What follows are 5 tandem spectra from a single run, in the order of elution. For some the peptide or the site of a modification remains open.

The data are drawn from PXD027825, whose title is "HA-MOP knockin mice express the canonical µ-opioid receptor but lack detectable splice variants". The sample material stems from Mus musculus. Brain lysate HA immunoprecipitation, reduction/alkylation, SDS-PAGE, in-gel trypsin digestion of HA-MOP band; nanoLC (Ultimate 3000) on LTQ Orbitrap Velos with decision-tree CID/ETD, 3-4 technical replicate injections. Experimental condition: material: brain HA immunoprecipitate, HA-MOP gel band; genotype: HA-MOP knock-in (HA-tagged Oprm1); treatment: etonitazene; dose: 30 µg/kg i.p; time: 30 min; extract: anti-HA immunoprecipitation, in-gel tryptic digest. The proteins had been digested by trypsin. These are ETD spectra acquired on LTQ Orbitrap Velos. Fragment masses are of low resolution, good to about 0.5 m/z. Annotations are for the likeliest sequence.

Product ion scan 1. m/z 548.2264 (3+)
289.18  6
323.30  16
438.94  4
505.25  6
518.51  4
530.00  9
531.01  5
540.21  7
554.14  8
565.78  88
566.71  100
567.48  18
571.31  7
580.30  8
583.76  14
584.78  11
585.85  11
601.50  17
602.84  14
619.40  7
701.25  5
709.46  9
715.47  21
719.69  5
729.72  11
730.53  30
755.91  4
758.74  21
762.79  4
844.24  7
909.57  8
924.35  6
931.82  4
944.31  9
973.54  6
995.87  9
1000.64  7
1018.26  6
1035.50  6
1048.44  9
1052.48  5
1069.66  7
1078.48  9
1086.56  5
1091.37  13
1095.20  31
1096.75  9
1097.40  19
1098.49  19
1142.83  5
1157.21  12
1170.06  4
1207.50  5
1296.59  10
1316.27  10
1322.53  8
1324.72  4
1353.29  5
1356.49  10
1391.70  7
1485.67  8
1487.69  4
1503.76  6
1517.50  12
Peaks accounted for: c3 at 323.30; c5 at 565.78; z12^2 at 729.72; z13^2 at 758.74; z7 at 844.24; c9 at 944.31; z9 at 1078.48; c10 at 1091.37; c12 at 1356.49; c13 at 1485.67
First choice: (pyro)-QGHDQM(ox)SSGFQHER (prob. 99%)
Precursor error: -1.0 ppm | Backbone bonds with an ion: 9 of 13 | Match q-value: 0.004

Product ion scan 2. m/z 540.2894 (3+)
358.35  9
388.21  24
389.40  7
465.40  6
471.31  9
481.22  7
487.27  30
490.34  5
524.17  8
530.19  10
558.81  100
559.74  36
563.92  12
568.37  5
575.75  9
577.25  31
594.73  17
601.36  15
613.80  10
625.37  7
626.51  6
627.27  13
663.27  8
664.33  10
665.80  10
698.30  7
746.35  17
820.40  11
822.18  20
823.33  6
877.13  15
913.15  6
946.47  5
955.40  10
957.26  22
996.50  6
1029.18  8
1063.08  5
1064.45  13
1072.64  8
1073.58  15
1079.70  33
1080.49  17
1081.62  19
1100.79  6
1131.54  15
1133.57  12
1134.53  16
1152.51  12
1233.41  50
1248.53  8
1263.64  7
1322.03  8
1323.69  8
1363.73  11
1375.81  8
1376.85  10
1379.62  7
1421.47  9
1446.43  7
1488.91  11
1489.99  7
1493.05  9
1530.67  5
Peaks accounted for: c3 at 388.21; z4 at 487.27; c6 at 663.27; z7 at 820.40; c9 at 996.50; z10 at 1131.54; c10 at 1133.57; c12 at 1375.81
First choice: LKETSSHVPHEINK (prob. 90%)
Precursor error: -0.7 ppm | Backbone bonds with an ion: 7 of 13 | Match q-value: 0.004

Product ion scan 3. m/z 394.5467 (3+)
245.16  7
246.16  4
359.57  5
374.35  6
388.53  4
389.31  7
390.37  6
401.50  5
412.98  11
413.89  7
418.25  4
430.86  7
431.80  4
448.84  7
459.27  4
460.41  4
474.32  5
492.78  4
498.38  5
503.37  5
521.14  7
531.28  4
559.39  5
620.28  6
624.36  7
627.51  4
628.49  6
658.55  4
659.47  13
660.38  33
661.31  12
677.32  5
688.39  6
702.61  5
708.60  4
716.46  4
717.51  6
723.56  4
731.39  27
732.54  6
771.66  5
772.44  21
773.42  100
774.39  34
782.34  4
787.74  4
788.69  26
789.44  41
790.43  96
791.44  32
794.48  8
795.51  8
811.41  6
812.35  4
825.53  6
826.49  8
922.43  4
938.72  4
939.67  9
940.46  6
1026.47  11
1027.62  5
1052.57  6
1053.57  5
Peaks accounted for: z2 at 245.16; c4 at 389.31; c6 at 559.39; z5 at 624.36; c7 at 688.39; z7 at 794.48; z8 at 922.43; c10 at 1052.57
First choice: GVSQAVEHINK (prob. 80%)

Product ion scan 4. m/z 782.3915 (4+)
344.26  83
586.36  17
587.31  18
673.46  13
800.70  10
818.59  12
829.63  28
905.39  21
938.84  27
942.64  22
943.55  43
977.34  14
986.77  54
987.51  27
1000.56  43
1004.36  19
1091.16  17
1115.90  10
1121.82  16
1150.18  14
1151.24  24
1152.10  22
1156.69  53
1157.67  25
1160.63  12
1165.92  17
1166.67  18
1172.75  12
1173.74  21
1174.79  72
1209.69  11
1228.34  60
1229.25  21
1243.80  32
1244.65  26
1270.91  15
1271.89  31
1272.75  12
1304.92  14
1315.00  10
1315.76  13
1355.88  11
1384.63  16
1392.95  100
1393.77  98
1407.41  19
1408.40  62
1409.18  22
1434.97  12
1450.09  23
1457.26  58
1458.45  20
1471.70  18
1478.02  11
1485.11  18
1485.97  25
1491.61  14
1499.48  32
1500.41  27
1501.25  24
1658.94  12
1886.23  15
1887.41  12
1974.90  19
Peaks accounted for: z3 at 344.26; c6 at 586.36; z6 at 587.31; c7 at 673.46; c8 or z18^2 at 829.63; c9 at 942.64; z21^2 at 986.77; c20^2 at 1004.36; c22^2 at 1091.16; z24^2 at 1150.18; c11 at 1156.69; z25^2 at 1228.34; c12 at 1243.80; z26^2 at 1271.89; c27^2 or z27^2 at 1315.00; c29^2 at 1392.95; z29^2 at 1407.41; z31^2 at 1499.48; c16 at 1658.94
First choice: LSPSPSSRITISRATSSSSSSSGVGM(ox)SVGQGR (prob. 90%)
Precursor error: -0.1 ppm | Backbone bonds with an ion: 13 of 31 | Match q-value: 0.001

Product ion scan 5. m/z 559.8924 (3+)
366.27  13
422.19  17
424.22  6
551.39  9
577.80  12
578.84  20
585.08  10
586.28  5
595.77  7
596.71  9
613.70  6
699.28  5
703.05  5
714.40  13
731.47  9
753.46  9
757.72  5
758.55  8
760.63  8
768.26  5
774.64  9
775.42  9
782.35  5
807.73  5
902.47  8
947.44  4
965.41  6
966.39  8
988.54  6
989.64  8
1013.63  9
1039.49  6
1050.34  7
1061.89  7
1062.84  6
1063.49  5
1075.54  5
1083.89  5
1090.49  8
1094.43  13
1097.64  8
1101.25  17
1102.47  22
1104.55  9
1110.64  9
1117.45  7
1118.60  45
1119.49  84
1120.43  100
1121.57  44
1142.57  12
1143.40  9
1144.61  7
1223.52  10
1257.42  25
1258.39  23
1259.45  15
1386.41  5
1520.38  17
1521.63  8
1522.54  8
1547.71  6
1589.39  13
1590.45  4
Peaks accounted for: c3 at 422.19; z4 at 585.08; z5 at 714.40; c7 at 965.41; c8 at 1094.43; z8 at 1142.57; c9 at 1223.52; z9 at 1257.42; z10 at 1386.41; c11 at 1520.38
First choice: M(ox)QEDWIEEEC(cam)HR (prob. 90%)
Precursor error: -0.3 ppm | Backbone bonds with an ion: 7 of 11 | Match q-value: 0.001